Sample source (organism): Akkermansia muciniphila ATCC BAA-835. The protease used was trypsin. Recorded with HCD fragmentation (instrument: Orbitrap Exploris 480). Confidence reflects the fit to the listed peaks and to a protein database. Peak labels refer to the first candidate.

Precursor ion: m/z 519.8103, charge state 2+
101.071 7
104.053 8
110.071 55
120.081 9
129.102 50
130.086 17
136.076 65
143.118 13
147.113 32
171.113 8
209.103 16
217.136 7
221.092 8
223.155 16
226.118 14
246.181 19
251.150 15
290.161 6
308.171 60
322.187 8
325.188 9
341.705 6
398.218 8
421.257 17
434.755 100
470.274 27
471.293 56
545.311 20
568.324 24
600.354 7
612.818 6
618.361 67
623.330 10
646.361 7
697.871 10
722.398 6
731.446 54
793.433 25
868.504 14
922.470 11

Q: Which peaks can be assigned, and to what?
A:
m/z 101.07: imm(Q)
m/z 110.07: imm(H)
m/z 120.08: imm(F)
m/z 129.10: y1-H2O
m/z 130.09: y1-NH3
m/z 143.12: a2
m/z 147.11: y1
m/z 171.11: b2
m/z 209.10: int(AH)
m/z 223.16: int(HI-CO)
m/z 226.12: int(PQ)
m/z 246.18: y2
m/z 251.15: int(HI)
m/z 290.16: b3-H2O
m/z 308.17: b3
m/z 322.19: int(AHI)
m/z 325.19: int(PQV)
m/z 398.22: int(HIF)
m/z 421.26: b4
m/z 434.76: y7^2
m/z 470.27: y8^2
m/z 471.29: y4
m/z 568.32: b5
m/z 618.36: y5
m/z 731.45: y6
m/z 793.43: b7
m/z 868.50: y7

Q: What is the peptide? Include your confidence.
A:
#1 VAHIFPQVK, probability 0.99